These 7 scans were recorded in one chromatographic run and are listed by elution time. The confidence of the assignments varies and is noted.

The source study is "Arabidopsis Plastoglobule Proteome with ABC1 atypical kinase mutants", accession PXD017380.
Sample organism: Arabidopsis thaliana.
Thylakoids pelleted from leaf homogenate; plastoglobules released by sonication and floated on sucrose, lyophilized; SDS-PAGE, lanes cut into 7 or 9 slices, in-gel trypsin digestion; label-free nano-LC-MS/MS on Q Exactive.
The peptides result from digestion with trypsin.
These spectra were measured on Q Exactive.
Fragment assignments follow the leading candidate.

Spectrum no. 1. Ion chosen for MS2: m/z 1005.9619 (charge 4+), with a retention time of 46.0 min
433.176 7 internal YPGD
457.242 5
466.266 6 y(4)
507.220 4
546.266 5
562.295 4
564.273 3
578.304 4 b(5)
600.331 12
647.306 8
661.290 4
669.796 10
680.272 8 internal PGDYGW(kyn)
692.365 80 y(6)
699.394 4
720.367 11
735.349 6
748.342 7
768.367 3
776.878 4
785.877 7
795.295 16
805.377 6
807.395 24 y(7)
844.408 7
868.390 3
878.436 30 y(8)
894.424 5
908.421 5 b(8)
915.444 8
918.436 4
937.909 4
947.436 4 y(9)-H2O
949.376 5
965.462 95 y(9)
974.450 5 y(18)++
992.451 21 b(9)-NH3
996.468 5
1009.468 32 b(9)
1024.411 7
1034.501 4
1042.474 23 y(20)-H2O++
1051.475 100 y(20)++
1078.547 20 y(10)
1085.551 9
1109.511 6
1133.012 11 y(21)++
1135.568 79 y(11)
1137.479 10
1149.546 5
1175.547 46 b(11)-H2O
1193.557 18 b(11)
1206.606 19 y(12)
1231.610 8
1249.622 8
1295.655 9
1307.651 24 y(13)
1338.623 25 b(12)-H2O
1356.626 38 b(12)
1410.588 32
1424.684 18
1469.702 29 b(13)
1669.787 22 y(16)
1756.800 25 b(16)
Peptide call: YLGPFSENTPSYLTGEYPGDYGW(kyn)DTAGLSADPETFAK
ID confidence: very likely, 85%

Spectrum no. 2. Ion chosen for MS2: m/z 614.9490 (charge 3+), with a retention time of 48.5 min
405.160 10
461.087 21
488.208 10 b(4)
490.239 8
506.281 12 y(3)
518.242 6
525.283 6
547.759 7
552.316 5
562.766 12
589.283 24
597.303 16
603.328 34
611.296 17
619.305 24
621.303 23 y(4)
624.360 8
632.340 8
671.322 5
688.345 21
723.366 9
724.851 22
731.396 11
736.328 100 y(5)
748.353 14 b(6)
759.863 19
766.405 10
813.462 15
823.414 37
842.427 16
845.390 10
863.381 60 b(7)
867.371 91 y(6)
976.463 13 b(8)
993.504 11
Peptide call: DEKDLFDIMDDW(diox)LR
ID confidence: very likely, 85%

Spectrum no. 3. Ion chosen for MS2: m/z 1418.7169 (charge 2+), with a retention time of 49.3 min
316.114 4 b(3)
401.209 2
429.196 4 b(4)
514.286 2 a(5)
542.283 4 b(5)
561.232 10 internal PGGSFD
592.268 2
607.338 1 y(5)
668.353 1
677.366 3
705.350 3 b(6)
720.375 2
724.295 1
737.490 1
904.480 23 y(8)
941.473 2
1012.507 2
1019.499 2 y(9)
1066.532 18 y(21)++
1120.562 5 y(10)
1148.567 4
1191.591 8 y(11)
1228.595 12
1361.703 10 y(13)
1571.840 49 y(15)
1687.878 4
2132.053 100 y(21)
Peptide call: AEDLLYPGGSFDPLGLATDPEAFAELK
ID confidence: very likely, 90%

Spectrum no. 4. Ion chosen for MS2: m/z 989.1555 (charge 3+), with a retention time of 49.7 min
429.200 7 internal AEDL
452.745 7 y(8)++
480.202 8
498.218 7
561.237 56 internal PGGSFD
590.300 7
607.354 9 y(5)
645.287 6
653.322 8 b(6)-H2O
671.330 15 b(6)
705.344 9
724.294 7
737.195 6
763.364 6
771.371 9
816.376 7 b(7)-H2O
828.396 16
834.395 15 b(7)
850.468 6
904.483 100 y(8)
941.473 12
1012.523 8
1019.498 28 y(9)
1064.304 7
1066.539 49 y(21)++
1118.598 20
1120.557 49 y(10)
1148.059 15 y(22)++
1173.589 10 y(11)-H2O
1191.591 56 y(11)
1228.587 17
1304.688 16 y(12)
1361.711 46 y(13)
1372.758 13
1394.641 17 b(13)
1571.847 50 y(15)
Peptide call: EAEDLLYPGGSFDPLGLATDPEAFAELK
ID confidence: very likely, 90%

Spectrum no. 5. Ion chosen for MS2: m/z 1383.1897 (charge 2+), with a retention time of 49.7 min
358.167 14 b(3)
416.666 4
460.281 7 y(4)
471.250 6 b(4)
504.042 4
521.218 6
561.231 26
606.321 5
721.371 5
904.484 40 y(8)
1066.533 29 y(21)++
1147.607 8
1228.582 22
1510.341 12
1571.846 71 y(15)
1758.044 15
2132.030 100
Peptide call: EDLLYPGGSFDPLGLATDPEAFAELK
ID confidence: toss-up, 60%

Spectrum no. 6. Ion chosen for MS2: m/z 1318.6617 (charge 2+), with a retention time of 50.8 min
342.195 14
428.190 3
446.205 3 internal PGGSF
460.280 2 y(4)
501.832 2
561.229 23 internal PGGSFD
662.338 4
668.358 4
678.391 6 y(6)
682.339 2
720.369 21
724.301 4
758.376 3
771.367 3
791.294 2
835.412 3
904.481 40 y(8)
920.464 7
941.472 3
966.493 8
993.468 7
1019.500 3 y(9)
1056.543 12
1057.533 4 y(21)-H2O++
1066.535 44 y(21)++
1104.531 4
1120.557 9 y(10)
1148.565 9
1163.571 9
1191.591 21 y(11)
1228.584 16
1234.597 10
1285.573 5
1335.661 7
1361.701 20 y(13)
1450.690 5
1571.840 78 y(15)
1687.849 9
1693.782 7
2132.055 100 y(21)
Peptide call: DLLYPGGSFDPLGLATDPEAFAELK
ID confidence: very likely, 90%

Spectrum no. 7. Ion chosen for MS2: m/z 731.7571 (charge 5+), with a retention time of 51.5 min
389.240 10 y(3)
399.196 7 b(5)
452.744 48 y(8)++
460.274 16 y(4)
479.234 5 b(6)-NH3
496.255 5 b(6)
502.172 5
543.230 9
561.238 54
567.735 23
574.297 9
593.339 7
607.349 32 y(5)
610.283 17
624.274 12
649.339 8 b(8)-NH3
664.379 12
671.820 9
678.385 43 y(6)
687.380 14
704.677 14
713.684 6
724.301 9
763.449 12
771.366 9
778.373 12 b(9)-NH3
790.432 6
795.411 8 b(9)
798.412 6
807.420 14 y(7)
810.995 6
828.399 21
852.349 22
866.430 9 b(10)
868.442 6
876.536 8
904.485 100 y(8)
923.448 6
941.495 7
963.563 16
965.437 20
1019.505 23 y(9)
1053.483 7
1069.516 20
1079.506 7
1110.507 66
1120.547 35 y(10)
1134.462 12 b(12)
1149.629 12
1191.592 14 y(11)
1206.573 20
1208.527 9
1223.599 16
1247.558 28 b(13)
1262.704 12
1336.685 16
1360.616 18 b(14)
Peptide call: VAGNGPLGEAEDLLYPGGSFDPLGLATDPEAFAELK + an aluminium ion in place of three protons (+23.958 Da) (site open)
ID confidence: toss-up, 40%